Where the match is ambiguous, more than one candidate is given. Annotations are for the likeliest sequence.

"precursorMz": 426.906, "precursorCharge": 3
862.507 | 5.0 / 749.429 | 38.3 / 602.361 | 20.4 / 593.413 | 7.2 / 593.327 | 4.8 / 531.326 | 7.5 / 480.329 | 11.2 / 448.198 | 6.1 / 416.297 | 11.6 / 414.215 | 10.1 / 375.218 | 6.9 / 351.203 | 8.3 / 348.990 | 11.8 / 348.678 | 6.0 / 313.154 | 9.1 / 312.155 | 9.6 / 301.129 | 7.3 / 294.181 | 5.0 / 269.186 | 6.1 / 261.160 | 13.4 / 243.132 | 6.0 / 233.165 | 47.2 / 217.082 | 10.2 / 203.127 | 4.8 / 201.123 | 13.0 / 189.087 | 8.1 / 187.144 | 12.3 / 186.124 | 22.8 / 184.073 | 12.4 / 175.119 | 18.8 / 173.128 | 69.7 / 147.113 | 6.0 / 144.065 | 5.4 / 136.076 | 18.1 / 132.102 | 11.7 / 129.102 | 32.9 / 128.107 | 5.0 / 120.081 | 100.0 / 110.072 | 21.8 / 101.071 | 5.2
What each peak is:
y1	175.119
y3	416.297
y4	531.326
y5	602.361
y6	749.429
y6^2+	375.218
y7	862.507
b2	201.123
a2	173.128
internal-DT-CO	189.087
internal-DT	217.082
internal-IF-CO	233.165
internal-IF	261.160
imm F	120.081
Proposed peptides:
1) SLDTIFADLKR	secure
Mods: none
Explained intensity: 58%
Order not fixed by the main ion series: S1-L2, D3-T4, L9-K10

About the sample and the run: Sample origin: Drosophila melanogaster. The protease used was trypsin. Tandem mass spectra were obtained on Q Exactive by means of HCD fragmentation.